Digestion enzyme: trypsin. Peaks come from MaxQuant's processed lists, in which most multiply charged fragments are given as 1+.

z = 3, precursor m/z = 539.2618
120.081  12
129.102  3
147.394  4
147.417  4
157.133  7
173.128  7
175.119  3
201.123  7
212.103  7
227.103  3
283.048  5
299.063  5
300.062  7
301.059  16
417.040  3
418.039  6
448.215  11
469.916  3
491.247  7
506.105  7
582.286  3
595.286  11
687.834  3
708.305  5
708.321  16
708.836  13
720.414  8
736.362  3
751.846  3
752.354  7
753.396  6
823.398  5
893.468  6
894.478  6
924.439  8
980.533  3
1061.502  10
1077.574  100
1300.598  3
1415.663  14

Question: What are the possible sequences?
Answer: ISPEQHTDLFGSER
How sure: secure, 99%

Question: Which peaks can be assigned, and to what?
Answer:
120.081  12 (imm F)
129.102  3 (n/a)
147.394  4 (n/a)
147.417  4 (n/a)
157.133  7 (n/a)
173.128  7 (a2)
175.119  3 (y1)
201.123  7 (b2)
212.103  7 (n/a)
227.103  3 (n/a)
283.048  5 (n/a)
299.063  5 (n/a)
300.062  7 (n/a)
301.059  16 (n/a)
417.040  3 (n/a)
418.039  6 (n/a)
448.215  11 (y4)
469.916  3 (n/a)
491.247  7 (n/a)
506.105  7 (n/a)
582.286  3 (n/a)
595.286  11 (y5)
687.834  3 (n/a)
708.305  5 (n/a)
708.321  16 (y12++)
708.836  13 (n/a)
720.414  8 (n/a)
736.362  3 (n/a)
751.846  3 (y13++)
752.354  7 (n/a)
753.396  6 (n/a)
823.398  5 (y7)
893.468  6 (n/a)
894.478  6 (n/a)
924.439  8 (y8)
980.533  3 (n/a)
1061.502  10 (y9)
1077.574  100 (n/a)
1300.598  3 (y11-H2O)
1415.663  14 (y12)

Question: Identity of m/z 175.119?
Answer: The annotation at m/z 175.119 is y1, which stands for the last residue (R), charge 1+.

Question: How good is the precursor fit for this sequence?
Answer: The error is -0.1 ppm, given a calculated m/z of 539.2619.